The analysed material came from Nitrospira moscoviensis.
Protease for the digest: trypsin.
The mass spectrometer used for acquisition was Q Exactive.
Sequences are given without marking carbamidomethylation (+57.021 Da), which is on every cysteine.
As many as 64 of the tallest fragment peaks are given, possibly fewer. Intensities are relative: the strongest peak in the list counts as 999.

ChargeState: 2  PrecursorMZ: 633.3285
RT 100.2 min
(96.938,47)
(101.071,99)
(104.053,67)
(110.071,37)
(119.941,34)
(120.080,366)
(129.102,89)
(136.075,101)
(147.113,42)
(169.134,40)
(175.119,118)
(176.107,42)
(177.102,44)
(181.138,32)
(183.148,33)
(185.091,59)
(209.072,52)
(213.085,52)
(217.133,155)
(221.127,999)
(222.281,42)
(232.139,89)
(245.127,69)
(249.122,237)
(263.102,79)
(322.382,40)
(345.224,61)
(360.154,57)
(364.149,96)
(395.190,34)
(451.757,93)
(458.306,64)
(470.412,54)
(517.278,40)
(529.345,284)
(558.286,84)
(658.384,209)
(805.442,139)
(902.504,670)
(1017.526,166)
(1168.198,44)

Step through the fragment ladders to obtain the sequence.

The precursor has m/z 633.3285 and charge 2+, which gives a neutral mass of 1264.642 Da.

In the y series, reading runs from the C-terminus and begins at water plus a proton (19.018):
y1 175.119: +156.101 = R
y2 232.139: +57.020 = G
y3 345.224: +113.085 = L/I
y4 458.306: +113.082 = L/I
y5 529.345: +71.039 = A
y6 658.384: +129.039 = E
y8 902.504: +244.120 = a gap that fits F + P, or L/I + M (order open)
y9 1017.526: +115.022 = D
What remains between the final y ion and the whole peptide (MH+)? 248.12 = a gap that fits F + T (order open)

The b series goes from the N-terminus, and its starting value is a proton (1.007):
b2 249.122: +248.115 = a gap that fits F + T (order open)
b3 364.149: +115.027 = D

Together the steps give [248.115 Da]D[244.120 Da]EALLGR, with each open stretch written as its mass. L = Leu or Ile.

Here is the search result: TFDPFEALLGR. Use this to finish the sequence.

248.115 Da is TF, whose residues add up to 248.116.
244.120 Da is PF, whose residues add up to 244.121.
Whole peptide: calculated 1264.645 Da, measured 1264.642.

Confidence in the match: 99%
Marked peaks: 120.080 -> imm(F), 175.119 -> y1, 185.091 -> internal DP-CO, 213.085 -> internal DP, 217.133 -> internal PF-CO, 221.127 -> a2, 232.139 -> y2, 245.127 -> internal PF, 249.122 -> b2, 263.102 -> internal FD, 345.224 -> y3, 360.154 -> internal FDP, 364.149 -> b3, 451.757 -> y8++, 458.306 -> y4, 529.345 -> y5, 558.286 -> internal PFEAL, 658.384 -> y6, 902.504 -> y8, 1017.526 -> y9